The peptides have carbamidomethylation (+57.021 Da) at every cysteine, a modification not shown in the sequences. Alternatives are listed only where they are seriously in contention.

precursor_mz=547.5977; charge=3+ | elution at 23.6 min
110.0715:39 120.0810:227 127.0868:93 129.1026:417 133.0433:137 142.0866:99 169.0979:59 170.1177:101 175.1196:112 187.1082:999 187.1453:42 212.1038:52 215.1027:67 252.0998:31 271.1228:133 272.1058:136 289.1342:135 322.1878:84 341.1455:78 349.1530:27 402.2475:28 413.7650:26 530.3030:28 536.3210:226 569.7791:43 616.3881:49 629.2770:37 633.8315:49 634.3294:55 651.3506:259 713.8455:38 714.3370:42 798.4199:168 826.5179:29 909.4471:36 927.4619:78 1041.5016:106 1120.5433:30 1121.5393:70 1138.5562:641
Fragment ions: [(175.1196, "y1 +R"), (322.1878, "y2 +F"), (536.3210, "y3 +K(+86.04)"), (651.3506, "y4 +D"), (798.4199, "y5 +F"), (927.4619, "y6 +E"), (1041.5016, "y7 +N"), (1138.5562, "y8 +P"), (569.7791, "y8^2"), (633.8315, "y9^2 +K"), (713.8455, "y10^2 +C"), (215.1027, "b2 +DV"), (714.3370, "b6"), (634.3294, "y4-NH3"), (909.4471, "y6-H2O"), (1120.5433, "y8-H2O"), (1121.5393, "y8-NH3"), (349.1530, "b6-NH3^2"), (187.1082, "a2"), (212.1038, "int(PN)"), (289.1342, "int(CK)"), (341.1455, "int(PNE)"), (120.0810, "imm. F"), (133.0433, "imm. C(cam)")]
First choice: DVCKPNEFDK(+86.04)FR
Posterior probability: 90%
Mods: hydroxyisobutyrylation on K10
Elemental formula: C72H109N19O23S
Calculated monoisotopic mass: 1639.7664 Da
Precursor mass error: +2.9 ppm
Explained intensity: 74%
Bonds covered: 10 of 11
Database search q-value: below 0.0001
Protein: Protein Shroom2 (Shroom2, A2ALU4)
Residues the ladder does not order: D1-V2

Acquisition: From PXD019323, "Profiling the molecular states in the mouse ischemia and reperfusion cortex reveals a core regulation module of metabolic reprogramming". The sample was taken from Mus musculus. The sample was digested using trypsin. The fragmentation method was HCD, and the measurements were made on Q Exactive Plus.